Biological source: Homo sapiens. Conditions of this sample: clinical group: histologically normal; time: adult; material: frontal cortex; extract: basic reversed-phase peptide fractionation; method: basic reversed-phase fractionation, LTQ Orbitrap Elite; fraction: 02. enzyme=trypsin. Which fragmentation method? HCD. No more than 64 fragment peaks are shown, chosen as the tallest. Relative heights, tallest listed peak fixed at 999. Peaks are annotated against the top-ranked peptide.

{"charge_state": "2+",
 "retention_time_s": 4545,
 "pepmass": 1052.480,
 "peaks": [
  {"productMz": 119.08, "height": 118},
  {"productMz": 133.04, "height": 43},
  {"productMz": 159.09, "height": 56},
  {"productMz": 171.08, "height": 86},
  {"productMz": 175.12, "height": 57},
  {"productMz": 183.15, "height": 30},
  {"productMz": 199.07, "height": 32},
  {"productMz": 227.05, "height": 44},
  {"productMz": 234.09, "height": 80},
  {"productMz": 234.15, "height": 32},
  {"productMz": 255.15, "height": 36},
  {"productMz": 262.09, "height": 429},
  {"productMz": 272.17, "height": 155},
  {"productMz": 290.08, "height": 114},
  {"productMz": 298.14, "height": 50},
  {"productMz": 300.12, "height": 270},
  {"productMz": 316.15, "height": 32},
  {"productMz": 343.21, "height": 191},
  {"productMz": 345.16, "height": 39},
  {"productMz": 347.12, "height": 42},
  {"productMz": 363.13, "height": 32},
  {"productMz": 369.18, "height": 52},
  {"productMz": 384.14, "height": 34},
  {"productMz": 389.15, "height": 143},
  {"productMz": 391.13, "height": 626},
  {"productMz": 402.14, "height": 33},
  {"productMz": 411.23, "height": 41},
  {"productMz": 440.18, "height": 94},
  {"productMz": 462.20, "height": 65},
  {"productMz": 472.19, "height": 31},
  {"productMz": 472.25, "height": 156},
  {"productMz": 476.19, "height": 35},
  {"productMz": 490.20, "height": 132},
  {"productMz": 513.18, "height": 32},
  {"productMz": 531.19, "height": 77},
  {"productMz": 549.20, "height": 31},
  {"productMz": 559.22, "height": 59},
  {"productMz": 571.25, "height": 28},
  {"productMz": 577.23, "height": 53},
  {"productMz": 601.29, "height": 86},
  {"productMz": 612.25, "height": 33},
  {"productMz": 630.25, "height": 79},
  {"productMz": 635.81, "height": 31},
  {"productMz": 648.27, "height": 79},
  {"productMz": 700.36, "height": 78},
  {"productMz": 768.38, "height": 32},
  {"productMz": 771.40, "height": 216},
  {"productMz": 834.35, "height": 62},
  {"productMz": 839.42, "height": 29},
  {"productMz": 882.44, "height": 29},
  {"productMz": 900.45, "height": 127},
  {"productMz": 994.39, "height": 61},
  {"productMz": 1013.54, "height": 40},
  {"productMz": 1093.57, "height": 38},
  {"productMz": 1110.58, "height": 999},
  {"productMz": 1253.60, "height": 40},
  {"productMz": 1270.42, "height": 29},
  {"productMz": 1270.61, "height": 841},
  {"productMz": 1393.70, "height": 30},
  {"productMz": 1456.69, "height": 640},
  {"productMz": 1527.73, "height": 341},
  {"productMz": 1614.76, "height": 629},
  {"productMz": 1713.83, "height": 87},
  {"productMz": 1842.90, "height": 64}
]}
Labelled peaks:
ion	m/z
Imm-C(cam)	133.04
Imm-W	159.09
y1+	175.12
a2+	234.09
y2-NH3+	255.15
b2+	262.09
y2+	272.17
internal C[+57.0215]E	290.08
internal EAP	298.14
internal EVS	316.15
y3+	343.21
internal SAW	345.16
internal WC[+57.0215]	347.12
a3+	363.13
internal C[+57.0215]EV	389.15
b3+	391.13
internal PIEA	411.23
a4+	462.20
b4-H2O+	472.19
y4+	472.25
internal C[+57.0215]EVS	476.19
b4+	490.20
b5-H2O+	559.22
b5+	577.23
y5+	601.29
b6-H2O+	630.25
y11++	635.81
b6+	648.27
y6+	700.36
y7+	771.40
b7+	834.35
y8-H2O+	882.44
y8+	900.45
b8+	994.39
y9+	1013.54
y10+	1110.58
y11+	1270.61
y12+	1456.69
y13+	1527.73
y14+	1614.76
y15+	1713.83
Plausible peptides:
1. TC[+57.0215]EVSAWC[+57.0215]PIEAVEEAPR (confidence 99%)
Elemental formula: C89H138N24O31S2
Explained intensity: 85%
Backbone bonds with an ion: 16 of 17
From protein: P2X purinoceptor 7 (P2RX7, Q99572)
Taxon: Homo sapiens
Order not fixed by the main ion series: T1-C2